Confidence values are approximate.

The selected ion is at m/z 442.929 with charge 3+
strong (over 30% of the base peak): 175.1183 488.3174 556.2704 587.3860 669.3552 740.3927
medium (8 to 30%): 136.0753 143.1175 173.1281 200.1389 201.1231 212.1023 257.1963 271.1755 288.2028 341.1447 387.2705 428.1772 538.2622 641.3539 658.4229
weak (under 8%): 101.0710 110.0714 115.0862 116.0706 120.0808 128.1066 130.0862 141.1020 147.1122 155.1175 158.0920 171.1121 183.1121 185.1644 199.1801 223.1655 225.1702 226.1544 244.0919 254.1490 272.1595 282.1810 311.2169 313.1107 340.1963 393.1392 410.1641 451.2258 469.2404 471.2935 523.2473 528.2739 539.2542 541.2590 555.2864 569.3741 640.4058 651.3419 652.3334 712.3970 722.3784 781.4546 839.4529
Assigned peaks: 175.1183 y1 +R, 288.2028 y2 +L, 387.2705 y3 +V, 488.3174 y4 +T, 587.3860 y5 +V, 658.4229 y6 +A, 226.1544 b2 +KP, 340.1963 b3 +N, 469.2404 b4 +E, 556.2704 b5 +S, 669.3552 b6 +I, 740.3927 b7 +A, 839.4529 b8 +V, 158.0920 y1-NH3, 271.1755 y2-NH3, 471.2935 y4-NH3, 569.3741 y5-H2O, 640.4058 y6-H2O, 451.2258 b4-H2O, 538.2622 b5-H2O, 651.3419 b6-H2O, 652.3334 b6-NH3, 722.3784 b7-H2O, 528.2739 a5, 712.3970 a7, 143.1175 internal-AV-CO, 171.1121 internal-AV, 173.1281 internal-SI-CO, 183.1121 internal-SI-H2O, 201.1231 internal-SI, 212.1023 internal-PN, 244.0919 internal-NE, 254.1490 internal-SIA-H2O, 272.1595 internal-SIA, 341.1447 internal-PNE, 428.1772 internal-PNES, 541.2590 internal-PNESI
Peptide candidates:
  KPNESIAVTVLR (confidence 0.99)
Modifications: none | Elemental formula: C58H103N17O18 | Order not shown by the fragments: K1-P2

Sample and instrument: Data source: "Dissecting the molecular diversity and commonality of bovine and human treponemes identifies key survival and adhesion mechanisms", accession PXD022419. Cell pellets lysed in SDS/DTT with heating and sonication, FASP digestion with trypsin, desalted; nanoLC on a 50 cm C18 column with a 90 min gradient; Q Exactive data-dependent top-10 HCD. Experimental condition: material: cell pellet. Digested with trypsin. Note that the instrument was Q Exactive.